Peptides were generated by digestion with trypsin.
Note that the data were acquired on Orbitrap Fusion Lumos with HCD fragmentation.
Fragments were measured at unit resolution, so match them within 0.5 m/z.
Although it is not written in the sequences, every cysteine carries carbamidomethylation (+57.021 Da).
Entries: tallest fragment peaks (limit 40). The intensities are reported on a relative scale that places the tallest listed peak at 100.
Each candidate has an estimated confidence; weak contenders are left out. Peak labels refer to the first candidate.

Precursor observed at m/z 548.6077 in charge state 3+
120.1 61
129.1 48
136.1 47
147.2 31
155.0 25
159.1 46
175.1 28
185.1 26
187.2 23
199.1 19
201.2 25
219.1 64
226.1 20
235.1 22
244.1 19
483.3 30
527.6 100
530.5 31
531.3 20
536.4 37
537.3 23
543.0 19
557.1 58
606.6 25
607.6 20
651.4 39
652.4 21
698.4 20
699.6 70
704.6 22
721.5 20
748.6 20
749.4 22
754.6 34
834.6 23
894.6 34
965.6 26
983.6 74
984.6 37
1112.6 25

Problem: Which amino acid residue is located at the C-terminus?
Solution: Arginine, R.

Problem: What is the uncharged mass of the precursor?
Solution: Neutral mass: 1642.801 Da; formula: (m/z − 1.00728) × 3.

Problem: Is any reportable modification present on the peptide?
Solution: Yes. The peptide carries the following: oxidation on M1.

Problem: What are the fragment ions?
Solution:
175.1,y1 +R
536.4,y4 +TLF
651.4,y5 +D
894.6,y7 +DK
965.6,y8 +A
483.3,y8 2+
1112.6,y9 +F
557.1,y9 2+
606.6,y10 2+ +V
699.6,y12 2+ +DA
219.1,a2
543.0,precursor-H2O 3+
120.1,imm F
652.4,y5 isotope

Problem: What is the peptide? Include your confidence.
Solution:
* M[Oxidation]VDAVFADKDTLFR (high, 99%)

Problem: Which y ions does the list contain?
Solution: y1, y4, y5, y7, y8, y9, y10 and y12.

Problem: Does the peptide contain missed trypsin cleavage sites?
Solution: 1; cleavage was missed after K9.

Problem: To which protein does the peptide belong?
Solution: Glyoxylate reductase/hydroxypyruvate reductase (A0A913XUT6), residues 188 to 201.